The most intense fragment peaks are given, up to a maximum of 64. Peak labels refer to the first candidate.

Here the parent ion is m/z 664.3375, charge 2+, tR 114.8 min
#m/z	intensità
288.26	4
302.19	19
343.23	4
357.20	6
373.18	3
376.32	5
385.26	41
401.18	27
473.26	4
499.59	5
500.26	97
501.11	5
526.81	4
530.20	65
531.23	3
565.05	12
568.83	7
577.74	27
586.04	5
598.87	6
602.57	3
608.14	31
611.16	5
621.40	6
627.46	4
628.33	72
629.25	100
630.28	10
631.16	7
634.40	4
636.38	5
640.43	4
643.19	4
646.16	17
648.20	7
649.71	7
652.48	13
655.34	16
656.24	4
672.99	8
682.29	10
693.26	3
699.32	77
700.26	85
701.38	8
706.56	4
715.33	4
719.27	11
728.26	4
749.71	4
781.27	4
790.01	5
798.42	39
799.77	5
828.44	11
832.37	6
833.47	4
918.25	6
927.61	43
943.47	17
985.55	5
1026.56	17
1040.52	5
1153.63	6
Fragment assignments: 288.26 is y2 +LR, 385.26 is y3 +P, 500.26 is y4 +D, 628.33 is y5 +Q, 699.32 is y6 +A, 798.42 is y7 +V, 927.61 is y8 +E, 1026.56 is y9 +V, 577.74 is y10++ +Q, 302.19 is b2 +[Acetyl]-MQ, 401.18 is b3 +V, 530.20 is b4 +E, 629.25 is b5 +V, 700.26 is b6 +A, 828.44 is b7 +Q, 943.47 is b8 +D, 1040.52 is b9 +P, 1153.63 is b10 +L, 373.18 is a3, 682.29 is b6-H2O or y6-NH3, 655.34 is parent-H2O++, 501.11 is y4 iso1, 531.23 is b4 iso1, 630.28 is b5 iso1, 701.38 is b6 iso1
Best match: [Acetyl]-MQVEVAQDPLR (high, 99%)
PTMs: acetylation on the N-terminus; Elemental formula: C56H94N16O19S; Precursor mass error: +0.2 ppm; Explained intensity: 76%; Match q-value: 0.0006; Source protein: 26S proteasome non-ATPase regulatory subunit 1 B (PAPYR_5633, A0ABQ8UL47); Position in protein: 1-11; Organism: Paratrimastix pyriformis; Order not shown by the fragments: none

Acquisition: Sample origin: Paratrimastix pyriformis. Sample details: material: cells; tmt channels: differential centrifugation subcellular fractions (LOPIT). Proteins were subjected to digestion with trypsin. The fragmentation method was CID, and the measurements were made on Orbitrap Fusion. Low-resolution MS/MS; allow 0.5 m/z on fragment masses.